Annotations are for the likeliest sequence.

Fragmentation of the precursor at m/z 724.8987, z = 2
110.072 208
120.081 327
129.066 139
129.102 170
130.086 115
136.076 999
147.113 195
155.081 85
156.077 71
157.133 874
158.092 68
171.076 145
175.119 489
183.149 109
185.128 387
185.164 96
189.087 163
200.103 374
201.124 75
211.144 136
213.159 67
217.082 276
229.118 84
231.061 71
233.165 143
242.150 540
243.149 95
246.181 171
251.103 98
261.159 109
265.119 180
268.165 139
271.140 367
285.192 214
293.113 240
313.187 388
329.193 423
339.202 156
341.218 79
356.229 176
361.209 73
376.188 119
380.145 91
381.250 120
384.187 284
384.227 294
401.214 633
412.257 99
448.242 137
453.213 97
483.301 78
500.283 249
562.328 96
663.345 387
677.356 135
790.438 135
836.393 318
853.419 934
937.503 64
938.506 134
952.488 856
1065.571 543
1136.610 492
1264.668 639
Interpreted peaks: 175.119 (y1), 401.214 (y3), 500.283 (y4), 663.345 (y5), 853.419 (y6), 952.488 (y7), 1065.571 (y8), 1136.610 (y9), 1264.668 (y11), 185.128 (b2), 242.150 (b3), 313.187 (b4), 384.227 (b5), 158.092 (y1-NH3), 384.187 (y3-NH3), 836.393 (y6-NH3), 157.133 (a2), 285.192 (a4), 356.229 (a5), 129.066 (internal GA), 185.164 (internal LV-CO), 200.103 (internal GAA), 213.159 (internal LV), 453.213 (internal VW[+3.9949]Y), 136.076 (imm(Y))
Match: AIGAALVW[+3.9949]YVPER
Estimated confidence: probable, 90%
Chemical formula: C68H105N17O18
Calculated mass: 1447.7823 Da
Precursor error: +0.3 ppm
Intensity explained: 65%
Cleavages seen: 10 of 12
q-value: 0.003
Precursor neutral mass: 1447.783 Da
Order not fixed by the main ion series: A1-I2, P11-E12

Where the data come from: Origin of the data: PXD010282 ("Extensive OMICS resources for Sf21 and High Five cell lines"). The study covers Spodoptera frugiperda and Trichoplusia ni. Conditions of this sample: strain: Sf21; material: cells; extract: tryptic peptides, high pH reversed-phase prefractionated; method: MaxQuant Andromeda peak list, HCD FTMS. Protein digestion was performed with trypsin. Fragment m/z values are singly charged equivalents where a charge could be assigned, and as recorded otherwise.